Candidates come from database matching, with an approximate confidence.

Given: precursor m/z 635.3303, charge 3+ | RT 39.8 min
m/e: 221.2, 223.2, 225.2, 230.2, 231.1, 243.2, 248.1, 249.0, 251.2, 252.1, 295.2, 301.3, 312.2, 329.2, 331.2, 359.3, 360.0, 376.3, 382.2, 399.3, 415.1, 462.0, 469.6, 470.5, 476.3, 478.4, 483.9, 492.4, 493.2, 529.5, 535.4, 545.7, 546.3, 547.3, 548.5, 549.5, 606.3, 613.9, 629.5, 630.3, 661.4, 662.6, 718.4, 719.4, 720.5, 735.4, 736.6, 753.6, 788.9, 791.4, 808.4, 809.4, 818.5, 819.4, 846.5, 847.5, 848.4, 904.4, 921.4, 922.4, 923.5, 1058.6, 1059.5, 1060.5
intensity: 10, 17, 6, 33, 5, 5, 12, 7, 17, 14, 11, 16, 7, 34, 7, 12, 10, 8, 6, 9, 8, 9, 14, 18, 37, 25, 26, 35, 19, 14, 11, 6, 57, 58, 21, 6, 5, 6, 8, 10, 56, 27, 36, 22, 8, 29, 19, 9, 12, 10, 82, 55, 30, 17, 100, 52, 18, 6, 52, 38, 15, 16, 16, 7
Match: [+229.1629]-VFANGQHLFDFSHR
Chance of being right: 99%
Other candidates: nothing close
Mods: a TMT 6/10/11-plex tag on the N-terminus
Chemical formula: C85[13C]4H127N24[15N]O22
Share of listed intensity explained: 62%
Bonds covered: 11 of 13
Protein: Galectin-4 (Lgals4, Q8K419)
Measured neutral mass: 1902.969 Da
Residues the ladder does not order: F9-D10, H13-R14
Matched peaks: 846.5 -> b6; 808.4 -> y6; 547.3 -> b3; 546.3 -> y4; 661.4 -> b4; 809.4 -> y6 iso1; 921.4 -> y7; 847.5 -> b6 iso1; 922.4 -> y7 iso1; 476.3 -> b2; 718.4 -> b5; 492.4 -> b7^2; 329.2 -> b1; 818.5 -> a6; 548.5 -> b3 iso1; 1058.6 -> y8; 301.3 -> a1; 295.2 -> y2-NH3; 791.4 -> y6-NH3; 753.6 -> b11^2; 399.3 -> y3; 629.5 -> parent-H2O^3; 312.2 -> y2; 904.4 -> y7-NH3; 382.2 -> y3-NH3

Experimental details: Origin (species): Mus musculus. The enzyme used for digestion was trypsin. The instrument was Orbitrap Eclipse. Fragment tolerance: 0.5 m/z.